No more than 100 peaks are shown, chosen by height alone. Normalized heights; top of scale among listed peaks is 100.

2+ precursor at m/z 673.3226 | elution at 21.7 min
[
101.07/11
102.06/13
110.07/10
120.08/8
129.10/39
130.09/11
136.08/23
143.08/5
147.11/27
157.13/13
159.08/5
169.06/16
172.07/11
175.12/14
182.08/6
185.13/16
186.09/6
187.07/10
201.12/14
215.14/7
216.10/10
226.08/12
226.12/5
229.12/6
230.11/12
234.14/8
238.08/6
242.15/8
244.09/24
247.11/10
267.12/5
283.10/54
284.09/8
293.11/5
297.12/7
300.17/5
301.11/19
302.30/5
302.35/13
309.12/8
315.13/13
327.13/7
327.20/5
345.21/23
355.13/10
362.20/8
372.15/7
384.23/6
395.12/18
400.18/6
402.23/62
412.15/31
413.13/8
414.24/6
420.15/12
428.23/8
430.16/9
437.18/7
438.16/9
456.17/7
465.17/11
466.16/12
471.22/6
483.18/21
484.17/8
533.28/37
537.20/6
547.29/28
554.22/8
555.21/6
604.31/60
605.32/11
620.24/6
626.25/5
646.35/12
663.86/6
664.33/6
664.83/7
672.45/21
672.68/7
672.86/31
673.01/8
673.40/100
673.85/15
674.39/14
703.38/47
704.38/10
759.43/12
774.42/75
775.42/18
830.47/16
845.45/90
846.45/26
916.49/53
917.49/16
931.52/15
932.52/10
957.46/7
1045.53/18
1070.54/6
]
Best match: EGNEAAAVAMGPTK (high, 99%)
PTMs: none | Elemental formula: C55H92N16O21S | Calculated monoisotopic mass: 1344.6344 Da | Explained intensity: 58% | Cleavages seen: 11 of 13 | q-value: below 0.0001
Matched peaks:
102.06 → a1
129.10 → y1-H2O
130.09 → y1-NH3
143.08 → internal AA
147.11 → y1
159.08 → a2
169.06 → b2-H2O
172.07 → internal GN
187.07 → b2
216.10 → internal NE-CO
226.08 → internal NE-H2O
242.15 → internal AAV
244.09 → internal NE
283.10 → b3-H2O
284.09 → b3-NH3
297.12 → internal NEA-H2O
301.11 → b3
315.13 → internal NEA
327.20 → y3-H2O
345.21 → y3
372.15 → internal GNEA
402.23 → y4
412.15 → b4-H2O
413.13 → b4-NH3
430.16 → b4
483.18 → b5-H2O
484.17 → b5-NH3
533.28 → y5
554.22 → b6-H2O
555.21 → b6-NH3
604.31 → y6
605.32 → y6+i
626.25 → b7-NH3
703.38 → y7
774.42 → y8
775.42 → y8+i
845.45 → y9
846.45 → y9+i
916.49 → y10
917.49 → y10+i
1045.53 → y11

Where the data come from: Species sampled: Giardia duodenalis assemblage B. Experimental condition: strain: WBC6; material: trophozoites; genotype: wild type (untransfected); medium: modified TYI-S-33. Enzyme: trypsin. The spectra come from Q Exactive HF, and fragmentation was by HCD.